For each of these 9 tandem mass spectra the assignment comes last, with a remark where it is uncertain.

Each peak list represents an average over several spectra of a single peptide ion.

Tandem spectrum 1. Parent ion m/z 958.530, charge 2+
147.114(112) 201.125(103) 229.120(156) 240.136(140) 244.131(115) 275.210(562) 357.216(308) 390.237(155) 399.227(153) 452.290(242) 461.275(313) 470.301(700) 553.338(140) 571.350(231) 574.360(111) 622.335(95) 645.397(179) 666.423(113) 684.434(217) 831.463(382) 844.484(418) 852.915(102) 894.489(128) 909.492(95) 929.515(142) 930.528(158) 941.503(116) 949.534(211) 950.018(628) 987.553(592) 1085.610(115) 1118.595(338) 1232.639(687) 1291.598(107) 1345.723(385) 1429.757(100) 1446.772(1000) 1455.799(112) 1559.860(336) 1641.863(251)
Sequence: VEKITLNMGVGEAIADKK
Confidence in the match: 0.99
Elemental formula: C83H146N22O27S
Intensity explained: 91%
Explained peaks: y1 147.114, a2 201.125, b2 229.120, internal-DK 244.131, y2 275.210, b3 357.216, y3 390.237, b4-H2O 452.290, y4 461.275, b4 470.301, b5-H2O 553.338, b5 571.350, y5 574.360, y6 645.397, b6-H2O 666.423, b6 684.434, y8 831.463, y16^2 844.484, b8 929.515, y9 930.528, parent-H2O^2 949.534, parent-NH3^2 950.018, y10 987.553, b10 1085.610, y11 1118.595, y12 1232.639, y13 1345.723, y14-NH3 1429.757, y14 1446.772, b14 1455.799, y15 1559.860, b16 1641.863

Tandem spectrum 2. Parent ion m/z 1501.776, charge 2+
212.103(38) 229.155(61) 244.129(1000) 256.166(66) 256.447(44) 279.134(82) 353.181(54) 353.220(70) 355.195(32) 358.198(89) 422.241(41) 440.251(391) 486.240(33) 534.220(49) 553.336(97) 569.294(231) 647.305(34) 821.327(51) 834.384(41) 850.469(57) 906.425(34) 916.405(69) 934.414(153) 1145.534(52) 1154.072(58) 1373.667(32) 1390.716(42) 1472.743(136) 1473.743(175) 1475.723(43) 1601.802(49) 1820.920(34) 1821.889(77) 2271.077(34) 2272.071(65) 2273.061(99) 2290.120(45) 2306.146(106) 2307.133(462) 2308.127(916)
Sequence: VSALLGRMPSAVGYQPTLAEEMGVLQER
Confidence in the match: 0.60
Explained peaks: b4-H2O 353.220, y13 1472.743, y13+i 1473.743, y16 1820.920, y21 2306.146

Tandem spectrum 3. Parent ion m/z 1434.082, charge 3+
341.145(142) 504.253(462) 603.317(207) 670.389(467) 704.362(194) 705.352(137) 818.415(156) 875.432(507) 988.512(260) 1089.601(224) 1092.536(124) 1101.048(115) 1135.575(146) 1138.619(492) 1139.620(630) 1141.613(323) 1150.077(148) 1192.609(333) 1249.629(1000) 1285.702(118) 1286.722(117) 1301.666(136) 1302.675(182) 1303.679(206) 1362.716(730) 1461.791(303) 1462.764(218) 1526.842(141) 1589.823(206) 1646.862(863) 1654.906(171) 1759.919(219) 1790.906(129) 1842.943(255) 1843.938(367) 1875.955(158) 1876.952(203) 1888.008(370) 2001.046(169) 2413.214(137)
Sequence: VSYGTIVNVRPVQIQGGDDSN(+0.98)VIGAIGGAVLGGFLGNTVGGGTGR
Confidence in the match: 0.98
Elemental formula: C186H303N55O62
Intensity explained: 67%
Explained peaks: y6 504.253, y7 603.317, y8 704.362, y9 818.415, y10 875.432, y11 988.512, b10 1089.601, b21-NH3^2 1092.536, b21^2 1101.048, y12 1135.575, b22-H2O^2 1141.613, y13 1192.609, y14 1249.629, b12 1285.702, b12+i 1286.722, y15 1362.716, y16 1461.791, b14 1526.842, y18 1589.823, y19 1646.862, b15 1654.906, y20 1759.919, y38^2 1790.906, y22 1888.008, y23 2001.046, b23 2413.214

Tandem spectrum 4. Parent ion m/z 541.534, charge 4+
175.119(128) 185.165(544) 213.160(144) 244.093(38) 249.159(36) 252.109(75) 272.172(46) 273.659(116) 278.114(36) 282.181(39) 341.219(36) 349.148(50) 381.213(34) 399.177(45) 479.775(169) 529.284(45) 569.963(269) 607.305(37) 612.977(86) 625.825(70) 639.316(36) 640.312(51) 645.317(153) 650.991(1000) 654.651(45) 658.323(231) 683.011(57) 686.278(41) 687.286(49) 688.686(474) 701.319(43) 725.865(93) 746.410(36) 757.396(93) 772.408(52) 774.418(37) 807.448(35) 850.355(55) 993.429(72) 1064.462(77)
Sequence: VLN(+0.98)ETRAQYEALVETNRR
Confidence in the match: 0.90
Elemental formula: C91H151N29O32
Intensity explained: 64%
Explained peaks: y1 175.119, a2 185.165, b2 213.160, y4^2 273.659, y8^2 479.775, y4-NH3 529.284, y10^2 625.825, y16^3 650.991, y5-NH3 658.323, y17^3 688.686, y6-NH3 757.396, y6 774.418

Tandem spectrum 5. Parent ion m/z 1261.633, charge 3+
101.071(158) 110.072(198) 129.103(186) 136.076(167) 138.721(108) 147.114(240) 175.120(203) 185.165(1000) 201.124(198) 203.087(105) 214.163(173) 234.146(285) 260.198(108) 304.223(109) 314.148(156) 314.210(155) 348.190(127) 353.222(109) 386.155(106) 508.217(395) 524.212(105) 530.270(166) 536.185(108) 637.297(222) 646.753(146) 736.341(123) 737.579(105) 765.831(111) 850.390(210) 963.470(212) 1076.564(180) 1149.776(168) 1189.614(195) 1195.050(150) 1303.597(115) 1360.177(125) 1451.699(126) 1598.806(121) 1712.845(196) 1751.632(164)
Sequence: VLVTGGSGYIGSHTC(+57.02)VQLLQN(+0.98)GHDVIILDNLC(+57.02)NSK
Confidence in the match: 0.90
Elemental formula: C162H264N46O54S2
Intensity explained: 60%
Explained peaks: Q immonium 101.071, H immonium 110.072, y1-H2O 129.103, Y immonium 136.076, y1 147.114, a2 185.165, internal-VT 201.124, y2 234.146, internal-LVT 314.210, y3 348.190, y4 508.217, y9-NH3^2 530.270, b15-H2O^2 736.341, y7 850.390, y8 963.470, y9 1076.564, y10 1189.614, y15 1712.845

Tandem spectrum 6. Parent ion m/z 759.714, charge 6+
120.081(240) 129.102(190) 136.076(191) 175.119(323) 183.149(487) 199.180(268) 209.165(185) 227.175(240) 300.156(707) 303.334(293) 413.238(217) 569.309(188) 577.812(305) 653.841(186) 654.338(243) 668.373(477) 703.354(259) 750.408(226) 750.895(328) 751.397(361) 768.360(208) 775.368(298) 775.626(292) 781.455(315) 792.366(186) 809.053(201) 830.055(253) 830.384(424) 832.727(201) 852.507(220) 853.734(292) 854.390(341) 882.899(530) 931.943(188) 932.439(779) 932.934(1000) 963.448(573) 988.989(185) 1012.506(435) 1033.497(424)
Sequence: VRPDTVLASNTSTIPISELANALERPENFC(+57.02)GM(+15.99)HFFNPVHR
Confidence in the match: 0.90
Elemental formula: C199H310N58O61S2
Intensity explained: 32%
Explained peaks: b2-NH3^2 120.081, y1 175.119, b5 569.309, b11^2 577.812, b6 668.373, y18^3 768.360, b7 781.455, y20^3 830.055, y20^3+i 830.384, b8 852.507, y21^3 853.734, y24^3 963.448, y26^3 1033.497

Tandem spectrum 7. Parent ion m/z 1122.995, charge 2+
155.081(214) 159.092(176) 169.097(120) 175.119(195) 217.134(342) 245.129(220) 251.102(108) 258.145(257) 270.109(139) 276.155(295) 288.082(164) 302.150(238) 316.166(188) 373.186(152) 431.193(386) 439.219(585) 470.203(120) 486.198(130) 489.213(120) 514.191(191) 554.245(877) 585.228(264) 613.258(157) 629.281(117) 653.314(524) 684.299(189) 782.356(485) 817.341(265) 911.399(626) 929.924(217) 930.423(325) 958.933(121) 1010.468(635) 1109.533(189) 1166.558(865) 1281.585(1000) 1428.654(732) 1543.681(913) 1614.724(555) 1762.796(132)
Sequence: VN(+0.98)DGPFADFN(+0.98)GVVEEVDYEK
Confidence in the match: 0.99
Elemental formula: C100H141N21O38
Intensity explained: 87%
Explained peaks: internal-GP 155.081, internal-PF-CO 217.134, internal-PF 245.129, y2-H2O 258.145, internal-DGP 270.109, y2 276.155, internal-N(+0.98)DG 288.082, internal-GPF 302.150, internal-PFA 316.166, internal-GPFA 373.186, internal-PFAD 431.193, y3 439.219, y4 554.245, b6-H2O 613.258, y5 653.314, b7-H2O 684.299, y6 782.356, b8 817.341, y7 911.399, y16^2 929.924, y16^2+i 930.423, y8 1010.468, y9 1109.533, y10 1166.558, y11 1281.585, y12 1428.654, y13 1543.681, y14 1614.724

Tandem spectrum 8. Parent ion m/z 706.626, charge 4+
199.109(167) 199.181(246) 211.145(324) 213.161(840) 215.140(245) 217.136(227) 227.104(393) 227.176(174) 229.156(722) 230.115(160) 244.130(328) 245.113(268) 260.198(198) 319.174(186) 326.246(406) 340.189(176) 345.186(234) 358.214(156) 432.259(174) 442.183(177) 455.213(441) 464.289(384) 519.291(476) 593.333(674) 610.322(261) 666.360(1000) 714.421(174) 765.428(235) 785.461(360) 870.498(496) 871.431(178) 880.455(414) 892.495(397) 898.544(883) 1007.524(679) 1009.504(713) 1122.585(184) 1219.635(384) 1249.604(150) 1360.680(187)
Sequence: VLLLDEPTNHLDIETIDWLEGFLK
Confidence in the match: 0.90
Elemental formula: C131H203N29O40
Intensity explained: 30%
Explained peaks: b2 213.161, y2 260.198, b3 326.246, internal-LDEP 455.213, y4 464.289, y5 593.333, y15^3 610.322, y7 892.495, y8 1007.524

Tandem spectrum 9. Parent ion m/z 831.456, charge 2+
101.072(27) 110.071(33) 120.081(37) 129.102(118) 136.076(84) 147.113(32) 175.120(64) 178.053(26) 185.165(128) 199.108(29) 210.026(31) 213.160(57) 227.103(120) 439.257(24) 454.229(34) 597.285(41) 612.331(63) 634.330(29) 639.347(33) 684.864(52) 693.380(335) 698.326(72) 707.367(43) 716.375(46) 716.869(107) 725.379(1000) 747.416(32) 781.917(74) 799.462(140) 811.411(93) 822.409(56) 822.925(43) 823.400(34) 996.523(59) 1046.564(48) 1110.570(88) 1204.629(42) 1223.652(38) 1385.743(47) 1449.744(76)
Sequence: VLPELNGKLTGM(+15.99)AFR
Confidence in the match: 0.99
Elemental formula: C74H124N20O21S
Intensity explained: 82%
Explained peaks: F immonium 120.081, y1 175.120, a2 185.165, internal-PE-CO 199.108, b2 213.160, internal-PE 227.103, b4 439.257, internal-PELN 454.229, y5 597.285, y11^2 612.331, y6-CH4SO 634.330, internal-PELNGK 639.347, y13-CH4SO^2 693.380, y6 698.326, y13-H2O^2 716.375, y13-NH3^2 716.869, y13^2 725.379, y7-CH4SO 747.416, y14^2 781.917, parent-CH4SO^2 799.462, y7 811.411, y9 996.523, y10-CH4SO 1046.564, y10 1110.570, y11 1223.652, y13-CH4SO 1385.743, y13 1449.744

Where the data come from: Sample source (organism): Escherichia coli. Fragmentation | HCD.